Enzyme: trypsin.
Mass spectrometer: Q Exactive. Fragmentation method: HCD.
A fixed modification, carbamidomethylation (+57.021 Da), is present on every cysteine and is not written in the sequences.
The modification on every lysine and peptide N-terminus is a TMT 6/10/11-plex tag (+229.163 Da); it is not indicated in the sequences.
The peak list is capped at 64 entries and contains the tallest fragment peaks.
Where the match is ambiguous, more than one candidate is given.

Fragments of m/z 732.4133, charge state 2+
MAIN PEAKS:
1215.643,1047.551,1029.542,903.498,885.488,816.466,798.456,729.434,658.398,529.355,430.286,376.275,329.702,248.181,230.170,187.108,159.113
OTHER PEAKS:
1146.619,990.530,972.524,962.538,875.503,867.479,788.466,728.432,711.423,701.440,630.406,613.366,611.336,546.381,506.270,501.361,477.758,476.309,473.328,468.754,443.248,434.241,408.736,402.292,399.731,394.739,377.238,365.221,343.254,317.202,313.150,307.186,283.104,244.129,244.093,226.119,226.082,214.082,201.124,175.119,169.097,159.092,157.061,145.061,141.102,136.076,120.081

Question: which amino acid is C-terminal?
That is leucine or isoleucine (L/I).

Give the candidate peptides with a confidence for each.
SLVEASSSGVSVL
Confidence: 0.99
Runners-up: none found

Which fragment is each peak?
{"317.202": "b1", "430.286": "b2", "529.355": "b3", "658.398": "b4", "729.434": "b5", "816.466": "b6", "903.498": "b7", "990.530": "b8", "1047.551": "b9", "1146.619": "b10", "711.423": "b5-H2O", "798.456": "b6-H2O", "885.488": "b7-H2O", "972.524": "b8-H2O", "1029.542": "b9-H2O", "1215.643": "b11-H2O", "402.292": "a2", "501.361": "a3", "630.406": "a4", "701.440": "a5", "788.466": "a6", "875.503": "a7", "962.538": "a8", "145.061": "internal SG", "159.113": "internal VS-CO", "169.097": "internal VS-H2O", "187.108": "internal VS", "226.119": "internal SGV-H2O", "244.129": "internal SGV", "230.170": "tag ion"}

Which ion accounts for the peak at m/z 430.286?
mz=430.286; ion=b2; description=the first 2 residues (SL), charge 1+

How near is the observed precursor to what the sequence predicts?
The calculated value is m/z 732.4114, and the resulting error is +2.6 ppm.